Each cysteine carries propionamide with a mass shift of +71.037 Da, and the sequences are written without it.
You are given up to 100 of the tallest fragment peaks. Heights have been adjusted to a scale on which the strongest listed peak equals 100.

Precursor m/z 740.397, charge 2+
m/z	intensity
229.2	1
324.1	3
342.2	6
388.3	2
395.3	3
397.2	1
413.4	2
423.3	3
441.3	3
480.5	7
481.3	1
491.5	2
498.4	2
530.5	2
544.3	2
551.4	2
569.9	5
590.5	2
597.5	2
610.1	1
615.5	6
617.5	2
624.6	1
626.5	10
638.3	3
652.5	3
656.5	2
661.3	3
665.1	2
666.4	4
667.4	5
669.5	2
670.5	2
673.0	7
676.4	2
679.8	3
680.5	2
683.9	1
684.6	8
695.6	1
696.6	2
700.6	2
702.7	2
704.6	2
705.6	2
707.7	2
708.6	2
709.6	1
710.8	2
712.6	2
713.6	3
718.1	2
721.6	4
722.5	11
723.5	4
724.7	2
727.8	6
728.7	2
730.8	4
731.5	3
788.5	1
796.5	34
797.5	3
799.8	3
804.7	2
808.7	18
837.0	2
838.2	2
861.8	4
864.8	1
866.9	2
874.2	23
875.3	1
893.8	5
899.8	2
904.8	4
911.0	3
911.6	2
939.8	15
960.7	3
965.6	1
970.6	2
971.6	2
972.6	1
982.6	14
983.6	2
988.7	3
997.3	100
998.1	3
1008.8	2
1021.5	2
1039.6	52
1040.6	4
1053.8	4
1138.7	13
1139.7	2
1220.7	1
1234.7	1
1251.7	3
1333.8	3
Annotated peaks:
342.2  b3
413.4  a4
423.3  b4-H2O
441.3  b4
480.5  b5-H2O
481.3  b5-H2O 13C
551.4  y5
569.9  y11^2
626.5  y12^2
652.5  y6
656.5  a6
666.4  b6-H2O
684.6  b6
722.5  y7-NH3
731.5  precursor-H2O^2
796.5  y8
797.5  y8 13C
982.6  y9
983.6  y9 13C
1021.5  y10-H2O
1039.6  y10
1040.6  y10 13C
1138.7  y11
1139.7  y11 13C
1251.7  y12
First choice: EVLVGWGSTYGALK
Probability: 0.99
Modified residues: none; Molecular formula: C69H106N16O20; Matched intensity: 38%; Cleavages seen: 7 of 13

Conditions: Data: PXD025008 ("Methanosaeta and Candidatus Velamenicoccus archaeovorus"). Experimental condition: run type: fraction series; organism: Methanosaeta and Candidatus Velamenicoccus archaeovorus (enrichment culture); material: cells; medium: methanogenic medium with limonene as carbon source; extract: 10 000 S pellet (10kS cells); fraction: gel slice 04. Peptides were produced with trypsin as the protease. Fragment spectra were generated by CID and measured on LTQ Orbitrap Velos. Fragment masses are of low resolution, good to about 0.5 m/z.